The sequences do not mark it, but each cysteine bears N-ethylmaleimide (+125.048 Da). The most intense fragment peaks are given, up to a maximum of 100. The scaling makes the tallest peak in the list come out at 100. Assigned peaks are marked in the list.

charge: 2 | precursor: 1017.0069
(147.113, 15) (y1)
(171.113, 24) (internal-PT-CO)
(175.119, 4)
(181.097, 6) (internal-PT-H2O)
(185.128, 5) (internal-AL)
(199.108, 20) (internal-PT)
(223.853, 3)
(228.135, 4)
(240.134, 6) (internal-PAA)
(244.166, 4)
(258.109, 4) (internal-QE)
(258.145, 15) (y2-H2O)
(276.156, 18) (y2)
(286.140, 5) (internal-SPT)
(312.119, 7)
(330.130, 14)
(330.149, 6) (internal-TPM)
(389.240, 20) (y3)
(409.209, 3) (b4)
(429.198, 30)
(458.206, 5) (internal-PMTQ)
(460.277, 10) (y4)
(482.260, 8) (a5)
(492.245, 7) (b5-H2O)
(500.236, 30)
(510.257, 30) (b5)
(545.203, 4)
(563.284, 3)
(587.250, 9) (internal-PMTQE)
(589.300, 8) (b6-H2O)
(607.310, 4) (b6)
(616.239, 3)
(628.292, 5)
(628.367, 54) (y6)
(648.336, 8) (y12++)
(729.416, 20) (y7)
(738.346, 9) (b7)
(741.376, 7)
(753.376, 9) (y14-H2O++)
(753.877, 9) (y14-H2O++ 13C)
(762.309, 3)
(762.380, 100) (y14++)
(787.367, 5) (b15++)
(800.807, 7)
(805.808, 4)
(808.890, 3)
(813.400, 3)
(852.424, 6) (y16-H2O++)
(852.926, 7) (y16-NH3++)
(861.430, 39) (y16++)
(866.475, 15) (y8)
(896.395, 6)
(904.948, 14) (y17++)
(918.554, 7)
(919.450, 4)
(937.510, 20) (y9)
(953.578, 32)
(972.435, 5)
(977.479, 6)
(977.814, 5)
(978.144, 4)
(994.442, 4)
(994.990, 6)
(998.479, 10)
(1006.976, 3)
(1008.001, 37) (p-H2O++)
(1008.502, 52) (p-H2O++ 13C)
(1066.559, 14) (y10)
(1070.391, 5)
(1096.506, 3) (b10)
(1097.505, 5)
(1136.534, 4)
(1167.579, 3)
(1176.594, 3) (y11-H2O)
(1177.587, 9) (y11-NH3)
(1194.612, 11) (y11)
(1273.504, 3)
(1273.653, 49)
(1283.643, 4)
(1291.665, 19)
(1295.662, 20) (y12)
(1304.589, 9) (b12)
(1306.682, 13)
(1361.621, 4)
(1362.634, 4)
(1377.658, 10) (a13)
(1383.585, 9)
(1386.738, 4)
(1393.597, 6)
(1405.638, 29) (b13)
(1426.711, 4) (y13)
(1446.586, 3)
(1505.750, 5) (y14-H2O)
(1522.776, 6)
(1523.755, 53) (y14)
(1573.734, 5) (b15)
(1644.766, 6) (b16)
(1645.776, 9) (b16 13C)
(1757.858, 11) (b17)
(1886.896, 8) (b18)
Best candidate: (-17.03)-QLSPTPMTQEAHTPAALEK
ID confidence: 99%
PTMs: cyclisation to pyroglutamate on the N-terminus
Monoisotopic mass: 2031.9935 Da
Mass error: +2.8 ppm
Explained intensity: 69%
Bonds covered: 16 of 18
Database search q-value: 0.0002
Measured neutral mass: 2031.999 Da
Residues the ladder does not order: Q1-L2, P14-A15

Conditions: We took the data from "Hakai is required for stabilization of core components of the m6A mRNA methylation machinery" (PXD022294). Sample origin: Drosophila melanogaster. Conditions of this sample: strain: S2R+; material: cells; silac mix: Hakai knockdown (heavy) vs lacZ control knockdown (light), forward. Peptides were produced with trypsin as the protease. Mass spectrometer: Q Exactive Plus. Fragmentation method: HCD.